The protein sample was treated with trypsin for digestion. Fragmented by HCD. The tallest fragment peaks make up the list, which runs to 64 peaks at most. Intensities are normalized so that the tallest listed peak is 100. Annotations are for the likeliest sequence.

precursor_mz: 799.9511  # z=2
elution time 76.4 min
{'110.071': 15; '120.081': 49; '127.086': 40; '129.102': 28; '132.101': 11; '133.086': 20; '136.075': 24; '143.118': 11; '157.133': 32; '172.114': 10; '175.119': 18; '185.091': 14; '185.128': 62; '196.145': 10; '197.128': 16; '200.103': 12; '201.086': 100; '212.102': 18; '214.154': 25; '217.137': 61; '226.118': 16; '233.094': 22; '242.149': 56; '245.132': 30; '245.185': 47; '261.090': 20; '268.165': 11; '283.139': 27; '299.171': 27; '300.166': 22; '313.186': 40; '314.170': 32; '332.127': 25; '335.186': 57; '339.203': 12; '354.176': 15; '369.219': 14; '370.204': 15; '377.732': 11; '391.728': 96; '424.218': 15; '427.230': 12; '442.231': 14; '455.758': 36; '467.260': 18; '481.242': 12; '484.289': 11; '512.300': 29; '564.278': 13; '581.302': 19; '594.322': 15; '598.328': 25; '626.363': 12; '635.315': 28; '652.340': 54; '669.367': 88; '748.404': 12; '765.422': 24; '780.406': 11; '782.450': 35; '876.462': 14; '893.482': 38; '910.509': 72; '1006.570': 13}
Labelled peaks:
132.101  y1
157.133  internal AL-CO
185.128  internal AL
200.103  internal GAA
201.086  internal AE
212.102  b2-NH3
214.154  internal IQ-CO
217.137  internal ML-CO
233.094  internal EM-CO
242.149  internal IQ
245.132  internal ML
245.185  y2
261.090  internal EM
283.139  b3-NH3
299.171  internal ALN
300.166  b3
313.186  internal AIQ
314.170  internal IAE
332.127  internal AEM
335.186  b7^2+
354.176  b4-NH3
370.204  internal AALN
391.728  b8^2+
427.230  internal NAIQ
442.231  internal QIAE
455.758  b9^2+
467.260  b5-NH3
484.289  b5
512.300  b10^2+
581.302  b6-NH3
598.328  b6
652.340  b7-NH3
669.367  b7
765.422  b8-NH3
782.450  b8
893.482  b9-NH3
910.509  b9
1006.570  b10-NH3
Rank 1: K[Carbamyl]GAALNAIQIAEMLL (prob. 80%); [Carbamyl]-KGAALNAIQIAEMLL (prob. 10%)
The doubt is over which residue is modified.
Measured neutral mass: 1597.888 Da